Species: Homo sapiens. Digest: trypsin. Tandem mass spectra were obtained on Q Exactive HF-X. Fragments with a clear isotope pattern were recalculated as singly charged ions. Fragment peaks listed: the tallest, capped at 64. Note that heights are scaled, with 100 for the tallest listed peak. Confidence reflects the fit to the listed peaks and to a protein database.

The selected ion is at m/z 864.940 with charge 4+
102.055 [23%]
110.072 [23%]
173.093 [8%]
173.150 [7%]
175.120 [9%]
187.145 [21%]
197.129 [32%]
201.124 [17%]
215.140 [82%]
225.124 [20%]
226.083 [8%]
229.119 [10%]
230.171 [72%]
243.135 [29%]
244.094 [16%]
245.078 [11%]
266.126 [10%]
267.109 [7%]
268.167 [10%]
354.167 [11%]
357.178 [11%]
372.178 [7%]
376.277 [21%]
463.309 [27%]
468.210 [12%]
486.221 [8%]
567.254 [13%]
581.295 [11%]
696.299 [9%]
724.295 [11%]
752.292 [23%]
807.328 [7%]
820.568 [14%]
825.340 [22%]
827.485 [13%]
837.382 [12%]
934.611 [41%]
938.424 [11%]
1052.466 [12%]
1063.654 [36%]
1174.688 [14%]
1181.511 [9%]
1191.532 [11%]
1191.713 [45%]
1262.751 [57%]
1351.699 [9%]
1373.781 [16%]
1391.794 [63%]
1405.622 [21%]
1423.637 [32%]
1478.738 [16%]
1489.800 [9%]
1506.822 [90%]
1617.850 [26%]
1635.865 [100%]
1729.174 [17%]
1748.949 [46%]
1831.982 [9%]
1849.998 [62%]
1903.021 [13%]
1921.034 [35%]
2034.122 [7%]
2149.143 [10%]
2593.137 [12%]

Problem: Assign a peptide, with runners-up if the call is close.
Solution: ELENIEEHQSVDIATLEDEAQENK[+229.1629]SK[+229.1629], very strong, 99%

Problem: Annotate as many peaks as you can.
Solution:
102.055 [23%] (a1)
110.072 [23%] (H immonium)
173.093 [8%] (AT internal)
173.150 [7%] (none)
175.120 [9%] (none)
187.145 [21%] (none)
197.129 [32%] (none)
201.124 [17%] (DI-CO internal)
215.140 [82%] (a2)
225.124 [20%] (b2-H2O)
226.083 [8%] (EN-H2O internal)
229.119 [10%] (DI internal)
230.171 [72%] (intact tag)
243.135 [29%] (b2)
244.094 [16%] (EN internal)
245.078 [11%] (ED internal)
266.126 [10%] (HQ internal)
267.109 [7%] (EH internal)
268.167 [10%] (none)
354.167 [11%] (b3-H2O)
357.178 [11%] (LEN internal)
372.178 [7%] (b3)
376.277 [21%] (y1)
463.309 [27%] (y2)
468.210 [12%] (b4-H2O)
486.221 [8%] (b4)
567.254 [13%] (none)
581.295 [11%] (b5-H2O)
696.299 [9%] (none)
724.295 [11%] (none)
752.292 [23%] (none)
807.328 [7%] (none)
820.568 [14%] (y3)
825.340 [22%] (none)
827.485 [13%] (none)
837.382 [12%] (none)
934.611 [41%] (y4)
938.424 [11%] (none)
1052.466 [12%] (none)
1063.654 [36%] (y5)
1174.688 [14%] (y6-NH3)
1181.511 [9%] (none)
1191.532 [11%] (b10-H2O)
1191.713 [45%] (y6)
1262.751 [57%] (y7)
1351.699 [9%] (none)
1373.781 [16%] (y8-H2O)
1391.794 [63%] (y8)
1405.622 [21%] (b12-H2O)
1423.637 [32%] (b12)
1478.738 [16%] (none)
1489.800 [9%] (y9-NH3)
1506.822 [90%] (y9)
1617.850 [26%] (y10-H2O)
1635.865 [100%] (y10)
1729.174 [17%] (none)
1748.949 [46%] (y11)
1831.982 [9%] (y12-H2O)
1849.998 [62%] (y12)
1903.021 [13%] (y13-H2O)
1921.034 [35%] (y13)
2034.122 [7%] (y14)
2149.143 [10%] (y15)
2593.137 [12%] (none)

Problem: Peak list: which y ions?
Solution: y1, y2, y3, y4, y5, y6, y7, y8, y9, y10, y11, y12, y13, y14 and y15.

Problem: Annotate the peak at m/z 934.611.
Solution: m/z 934.611 corresponds to y4, i.e. the last 4 residues (NKSK), charge 1+.